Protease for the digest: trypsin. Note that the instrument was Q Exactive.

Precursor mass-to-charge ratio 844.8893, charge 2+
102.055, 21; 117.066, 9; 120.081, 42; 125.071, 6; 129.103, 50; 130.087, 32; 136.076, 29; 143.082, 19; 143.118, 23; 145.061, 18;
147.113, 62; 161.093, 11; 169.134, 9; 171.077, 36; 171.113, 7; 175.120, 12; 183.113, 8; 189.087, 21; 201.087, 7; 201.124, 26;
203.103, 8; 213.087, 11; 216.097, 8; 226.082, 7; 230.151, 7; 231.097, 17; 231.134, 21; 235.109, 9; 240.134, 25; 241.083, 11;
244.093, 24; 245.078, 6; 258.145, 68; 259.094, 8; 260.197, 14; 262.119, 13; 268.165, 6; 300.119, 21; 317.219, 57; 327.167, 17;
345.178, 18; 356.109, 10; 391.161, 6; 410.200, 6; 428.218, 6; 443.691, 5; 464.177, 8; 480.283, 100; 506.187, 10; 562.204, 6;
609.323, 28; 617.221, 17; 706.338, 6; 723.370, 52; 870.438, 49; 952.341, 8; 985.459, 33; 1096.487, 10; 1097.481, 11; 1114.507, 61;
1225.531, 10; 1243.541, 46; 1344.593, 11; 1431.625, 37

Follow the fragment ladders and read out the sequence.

Precursor at m/z 844.8893 and 2+, hence neutral mass 1687.764 Da.

For the y series, read from the C-terminus and start from water plus a proton (19.018):
y1 147.113: +128.095 = K
y2 260.197: +113.084 = L/I
y3 317.219: +57.022 = G
y4 480.283: +163.064 = Y
y5 609.323: +129.040 = E
y6 723.370: +114.047 = N
y7 870.438: +147.068 = F
y8 985.459: +115.021 = D
y9 1114.507: +129.048 = E
y10 1243.541: +129.034 = E
y11 1344.593: +101.052 = T
y12 1431.625: +87.032 = S
MH+ exceeds the last y ion by 257.15, corresponding to a gap, perhaps E + K, or R + T

From a start of one proton (1.007), the b ions read from the N-terminal end:
b2 145.061: +144.054 = a gap, perhaps G + S
b3 258.145: +113.084 = L/I
b4 345.178: +87.033 = S

Partial sequence: [144.054]LSTEEDFNEYGLK. Read L as L or I.

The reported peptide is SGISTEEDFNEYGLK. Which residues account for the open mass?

144.054 = SG (calculated 144.053)
Peptide mass: 1687.758 Da (calculated).

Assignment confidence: 99%
Fragment assignments:
immonium E	102.055
a2	117.066
immonium F	120.081
y1-H2O	129.103
y1-NH3	130.087
immonium Y	136.076
int GI-CO	143.118
b2	145.061
y1	147.113
int ST-CO	161.093
int ST-H2O	171.077
int GI	171.113
int IS-H2O	183.113
int ST	189.087
int IS	201.124
int TE-CO	203.103
int TE-H2O	213.087
int NE-CO	216.097
int NE-H2O	226.082
a3	230.151
int TE	231.097
b3-H2O	240.134
int EE-H2O	241.083
int NE	244.093
int ED	245.078
b3	258.145
int EE	259.094
y2	260.197
int FN	262.119
y3	317.219
b4-H2O	327.167
b4	345.178
int FNE	391.161
b5-H2O	428.218
int NEYG	464.177
y4	480.283
int EDFN	506.187
y5	609.323
y6-NH3	706.338
y6	723.370
y7	870.438
y8	985.459
y9-H2O	1096.487
y9-NH3	1097.481
y9	1114.507
y10-H2O	1225.531
y10	1243.541
y11	1344.593
y12	1431.625